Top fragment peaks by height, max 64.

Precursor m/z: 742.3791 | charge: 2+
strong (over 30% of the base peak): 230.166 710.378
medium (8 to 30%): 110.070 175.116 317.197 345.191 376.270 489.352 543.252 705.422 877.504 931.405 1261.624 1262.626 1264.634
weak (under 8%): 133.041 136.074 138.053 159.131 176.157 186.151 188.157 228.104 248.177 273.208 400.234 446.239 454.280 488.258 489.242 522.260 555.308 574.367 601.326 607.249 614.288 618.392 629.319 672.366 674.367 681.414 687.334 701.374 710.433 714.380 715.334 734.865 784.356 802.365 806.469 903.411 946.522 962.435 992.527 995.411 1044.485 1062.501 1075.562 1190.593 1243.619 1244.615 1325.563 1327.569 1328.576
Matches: {"[TMT6plex]-DM[Oxidation]DATSELK[TMT6plex]": 0.99}
Calculated mass: 1482.7642 Da
Mass error: -13.8 ppm
Matched intensity: 61%
Bonds covered: 8 of 8
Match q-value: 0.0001
From protein: ER membrane protein complex subunit 5 (Mmgt1, Q8K273)
Neutral mass: 1482.744 Da
Order taken from the database: none
Assigned peaks: tag ion at 230.166, a(1) at 317.197, b(1) at 345.191, y(1) at 376.270, y(7)-NH3²⁺ at 488.258, y(2) at 489.352, b(3)-CH4SO at 543.252, b(3) at 607.249, b(4)-CH4SO at 614.288, y(3) at 618.392, y(4) at 705.422, p-CH4SO²⁺ at 710.378, b(5)-CH4SO at 715.334, b(6)-CH4SO at 802.365, y(5) at 806.469, y(6) at 877.504, b(7)-CH4SO at 931.405, y(7) at 992.527, b(7) at 995.411, b(8)-CH4SO at 1044.485, y(8)-CH4SO at 1075.562

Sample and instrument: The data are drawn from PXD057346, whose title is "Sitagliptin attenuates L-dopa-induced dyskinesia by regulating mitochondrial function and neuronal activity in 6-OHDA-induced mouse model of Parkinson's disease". organism=Mus musculus. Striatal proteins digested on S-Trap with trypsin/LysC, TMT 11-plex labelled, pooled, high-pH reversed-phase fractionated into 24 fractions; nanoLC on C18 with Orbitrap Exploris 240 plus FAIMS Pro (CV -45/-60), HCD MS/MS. Experimental condition: run type: fraction series; material: striatum; mixed conditions: vehicle + L-dopa and sitagliptin + L-dopa; fraction: fraction 01. Digestion of the proteins employed trypsin. For these measurements the instrument was Orbitrap Exploris 240 and fragmentation was done by HCD.